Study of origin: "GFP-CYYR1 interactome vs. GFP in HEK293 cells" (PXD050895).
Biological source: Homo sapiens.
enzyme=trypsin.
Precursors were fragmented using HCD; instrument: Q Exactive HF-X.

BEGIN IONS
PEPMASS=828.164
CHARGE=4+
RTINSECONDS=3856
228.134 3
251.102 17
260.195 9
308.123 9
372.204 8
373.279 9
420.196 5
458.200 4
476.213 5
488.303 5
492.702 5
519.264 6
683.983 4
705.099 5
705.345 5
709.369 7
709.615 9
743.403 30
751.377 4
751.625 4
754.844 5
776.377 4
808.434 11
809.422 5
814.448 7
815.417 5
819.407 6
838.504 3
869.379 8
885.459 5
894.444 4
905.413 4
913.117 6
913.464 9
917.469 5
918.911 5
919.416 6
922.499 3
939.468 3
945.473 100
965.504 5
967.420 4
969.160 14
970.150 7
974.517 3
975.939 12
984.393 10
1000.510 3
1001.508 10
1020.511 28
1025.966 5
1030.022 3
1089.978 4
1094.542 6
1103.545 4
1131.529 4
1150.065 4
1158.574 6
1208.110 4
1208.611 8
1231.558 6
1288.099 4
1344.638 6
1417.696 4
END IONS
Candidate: SYGPAPGAGHVQEESNLSLQALESRQDDILK
How sure: 99%
Molecular formula: C141H225N41O51
Observed mass: 3308.627 Da
Order not shown by the fragments: S1-Y2, G7-H10, S15-L17, S18-L22, S24-D27, L30-K31
Assignments: 945.473 (y26+++), 1020.511 (y29+++), 251.102 (b2), 969.160 (y27+++), 808.434 (y14++), 1001.508 (y28+++), 373.279 (y3), 913.464 (y16-NH3++), 308.123 (b3), 260.195 (y2), 1208.611 (y21++ iso1), 1094.542 (y19++), 913.117 (y25+++), 1158.574 (y20++), 519.264 (internal PGAGHV), 476.213 (b5), 488.303 (y4), 965.504 (y17++), 420.196 (internal PGAGH), 458.200 (b5-H2O), 1150.065 (y20-NH3++), 1208.110 (y21++), 1103.545 (y9), 751.377 (y28++++), 1417.696 (y26++), 751.625 (y28++++ iso1), 228.134 (internal VQ), 1030.022 (y18++), 974.517 (y8)